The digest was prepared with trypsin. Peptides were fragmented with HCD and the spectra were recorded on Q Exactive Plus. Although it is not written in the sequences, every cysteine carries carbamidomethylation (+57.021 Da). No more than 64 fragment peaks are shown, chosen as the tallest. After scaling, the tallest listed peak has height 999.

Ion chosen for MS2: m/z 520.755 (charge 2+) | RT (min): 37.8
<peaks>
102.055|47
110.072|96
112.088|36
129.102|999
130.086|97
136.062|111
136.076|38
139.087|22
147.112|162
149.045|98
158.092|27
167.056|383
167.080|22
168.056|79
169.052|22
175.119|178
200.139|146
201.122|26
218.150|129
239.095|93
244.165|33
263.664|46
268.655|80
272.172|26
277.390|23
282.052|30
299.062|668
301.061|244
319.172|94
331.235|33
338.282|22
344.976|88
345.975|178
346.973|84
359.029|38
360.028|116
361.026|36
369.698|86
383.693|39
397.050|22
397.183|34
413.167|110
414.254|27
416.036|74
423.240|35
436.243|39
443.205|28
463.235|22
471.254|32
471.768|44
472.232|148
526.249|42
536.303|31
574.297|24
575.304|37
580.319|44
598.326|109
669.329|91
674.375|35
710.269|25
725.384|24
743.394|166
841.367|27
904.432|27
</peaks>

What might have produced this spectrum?
AKS[Phospho]VDEIAK (confidence 99%)

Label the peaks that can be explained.
- imm(E), 102.055
- y1-H2O, 129.102
- y1-NH3, 130.086
- y1, 147.112
- b2, 200.139
- y2-NH3, 201.122
- y2, 218.150
- y3, 331.235
- y8-H3PO4++, 436.243
- prec-H3PO4++, 471.768
- y5, 575.304
- y6, 674.375
- b6, 710.269
- b7-H3PO4, 725.384
- y7-H3PO4, 743.394
- y7, 841.367

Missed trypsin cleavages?
n = 1; after K2.

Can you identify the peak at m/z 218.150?
Ion: y2. m/z: 218.150. Corresponds to the last 2 residues (AK), charge 1+.